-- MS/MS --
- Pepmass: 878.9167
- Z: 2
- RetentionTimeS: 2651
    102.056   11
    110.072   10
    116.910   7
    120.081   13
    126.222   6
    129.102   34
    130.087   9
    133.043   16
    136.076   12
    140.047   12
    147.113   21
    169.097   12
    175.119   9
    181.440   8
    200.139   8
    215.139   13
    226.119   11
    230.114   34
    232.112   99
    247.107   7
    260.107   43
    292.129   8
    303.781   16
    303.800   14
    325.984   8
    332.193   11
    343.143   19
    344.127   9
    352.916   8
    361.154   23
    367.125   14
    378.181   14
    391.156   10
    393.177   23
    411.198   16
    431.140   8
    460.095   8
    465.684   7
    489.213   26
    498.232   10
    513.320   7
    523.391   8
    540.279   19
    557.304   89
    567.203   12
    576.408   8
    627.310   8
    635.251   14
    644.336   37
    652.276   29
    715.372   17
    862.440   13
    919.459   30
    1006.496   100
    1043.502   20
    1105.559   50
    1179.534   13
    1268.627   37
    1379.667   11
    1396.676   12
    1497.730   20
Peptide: C(cam)VTQYVSGFASPQNAK 0.90
Mods: carbamidomethylation on C1 | Calculated mass: 1755.8250 Da | Mass error: -3.5 ppm | Intensity explained: 76% | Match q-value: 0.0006 | Protein: Uncharacterized protein LOC116289386 (LOC116289386, A0A6P8HAH8) | Position in protein: 37-52 | Measured neutral mass: 1755.819 Da
Marked peaks: F immonium (120.08), y1-H2O+ (129.10), y1-NH3+ (130.09), a1+ (133.04), Y immonium (136.08), y1+ (147.11), y2-H2O+ (200.14), PQ internal (226.12), TQ internal (230.11), a2+ (232.11), b2+ (260.11), QY internal (292.13), y3+ (332.19), b3-H2O+ (343.14), b3+ (361.15), TQY internal (393.18), PQNA internal (411.20), b4+ (489.21), y5-NH3+ (540.28), y5+ (557.30), y6-NH3+ (627.31), b5-NH3+ (635.25), y6+ (644.34), b5+ (652.28), y7+ (715.37), y8+ (862.44), y9+ (919.46), y10+ (1006.50), y11+ (1105.56), y12+ (1268.63), y13-NH3+ (1379.67), y13+ (1396.68), y14+ (1497.73)

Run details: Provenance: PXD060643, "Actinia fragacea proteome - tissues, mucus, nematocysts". Species: Actinia fragacea. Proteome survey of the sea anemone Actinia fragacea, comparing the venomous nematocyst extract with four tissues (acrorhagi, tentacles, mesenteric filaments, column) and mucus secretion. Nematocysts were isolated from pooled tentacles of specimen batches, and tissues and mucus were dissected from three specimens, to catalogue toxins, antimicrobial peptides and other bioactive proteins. Cleavage enzyme: trypsin. Spectra from Q Exactive HF, fragmentation method HCD.